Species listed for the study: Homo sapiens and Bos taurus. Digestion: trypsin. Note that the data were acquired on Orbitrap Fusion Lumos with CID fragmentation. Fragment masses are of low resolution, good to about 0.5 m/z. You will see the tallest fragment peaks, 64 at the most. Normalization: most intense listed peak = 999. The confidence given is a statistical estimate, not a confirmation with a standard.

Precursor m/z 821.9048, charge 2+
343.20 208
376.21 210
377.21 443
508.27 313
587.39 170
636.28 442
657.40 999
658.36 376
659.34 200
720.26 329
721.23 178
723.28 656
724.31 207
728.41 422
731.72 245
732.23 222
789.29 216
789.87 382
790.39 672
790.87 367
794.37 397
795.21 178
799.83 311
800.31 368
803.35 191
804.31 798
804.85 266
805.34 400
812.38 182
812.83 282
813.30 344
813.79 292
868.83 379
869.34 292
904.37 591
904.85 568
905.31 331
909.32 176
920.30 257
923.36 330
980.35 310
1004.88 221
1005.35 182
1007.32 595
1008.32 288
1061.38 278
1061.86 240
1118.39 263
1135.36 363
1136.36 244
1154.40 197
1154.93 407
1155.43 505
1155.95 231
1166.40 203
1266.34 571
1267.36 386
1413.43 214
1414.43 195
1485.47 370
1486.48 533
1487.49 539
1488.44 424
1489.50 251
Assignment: (+229.16)-FMQSVTGWNMGR
Probability correct: 99%
Molecular formula: C69[13C]4H112N19[15N]O19S2
Monoisotopic mass: 1641.7959 Da
Precursor error: -0.5 ppm
Intensity explained: 38%
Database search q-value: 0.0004
Observed mass: 1641.795 Da
Stretches of unproven order: V5-T6, N9-R12
Fragment annotation: 377.21 b1; 508.27 b2; 636.28 b3; 720.26 y6; 721.23 y6 M+1; 723.28 b4; 724.31 b4 M+1; 794.37 a5; 803.35 y7-H2O; 804.31 b5-H2O; 812.83 p-H2O++; 813.79 p-NH3++; 920.30 y8; 923.36 b6; 980.35 b7; 1007.32 y9; 1008.32 y9 M+1; 1118.39 y10-NH3; 1135.36 y10; 1136.36 y10 M+1; 1166.40 b8; 1266.34 y11; 1267.36 y11 M+1